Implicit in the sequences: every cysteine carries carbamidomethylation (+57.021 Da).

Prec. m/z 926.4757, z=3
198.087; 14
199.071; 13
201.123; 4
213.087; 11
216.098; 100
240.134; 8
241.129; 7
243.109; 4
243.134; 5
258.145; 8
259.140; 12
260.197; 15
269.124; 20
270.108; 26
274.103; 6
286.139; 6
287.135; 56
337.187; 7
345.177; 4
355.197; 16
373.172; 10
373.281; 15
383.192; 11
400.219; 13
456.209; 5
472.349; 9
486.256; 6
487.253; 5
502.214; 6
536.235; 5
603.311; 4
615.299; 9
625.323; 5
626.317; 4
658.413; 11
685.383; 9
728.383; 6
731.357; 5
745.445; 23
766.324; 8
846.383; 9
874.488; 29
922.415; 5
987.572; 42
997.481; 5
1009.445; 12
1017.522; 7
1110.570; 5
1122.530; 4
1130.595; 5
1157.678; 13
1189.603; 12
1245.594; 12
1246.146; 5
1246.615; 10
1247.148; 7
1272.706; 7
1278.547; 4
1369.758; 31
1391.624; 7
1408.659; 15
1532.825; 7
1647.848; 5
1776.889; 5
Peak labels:
  260.197 y2 +IK
  373.281 y3 +I
  472.349 y4 +V
  658.413 y6 +GE
  745.445 y7 +S
  874.488 y8 +E
  987.572 y9 +L
  1157.678 y11 +GI
  1272.706 y12 +D
  1369.758 y13 +P
  685.383 y13²⁺
  1532.825 y14 +Y
  1647.848 y15 +D
  1776.889 y16 +E
  1017.522 y18²⁺ +EK
  1189.603 y22²⁺
  1246.146 y23²⁺ +I
  216.098 b2 +NT
  287.135 b3 +A
  400.219 b4 +I
  487.253 b5 +S
  1245.594 b12
  1408.659 b13 +Y
  198.087 b2-H2O
  199.071 b2-NH3
  269.124 b3-H2O
  270.108 b3-NH3
  383.192 b4-NH3
  626.317 b7-NH3
  1391.624 b13-NH3
  259.140 a3
  201.123 int IS
  213.087 int PD
  240.134 int EK-H2O
  243.134 int LE
  258.145 int EK
  274.103 int ESG
  286.139 int DGI
  345.177 int SGVT
  373.172 int KED
  502.214 int EKED
  536.235 int KEDY
  625.323 int PDGILE
Ranking: {"NTAISGVTEKEDYPDGILESGEVIIK": 0.99}
PTMs: none | Mass error: +1.2 ppm | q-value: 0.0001 | Order not fixed by the main ion series: N1-T2, G6-T8, E9-K10, G16-I17, G21-E22, I25-K26

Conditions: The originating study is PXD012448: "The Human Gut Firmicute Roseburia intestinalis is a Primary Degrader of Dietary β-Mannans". The sample was obtained from Roseburia intestinalis L1-82. Recorded for this sample: strain: L1-82; genome: PRJNA30005; medium: YCFA with 0.5% glucose; time: mid-exponential phase. The proteins had been digested by trypsin. The fragmentation method was HCD, and the measurements were made on Q Exactive.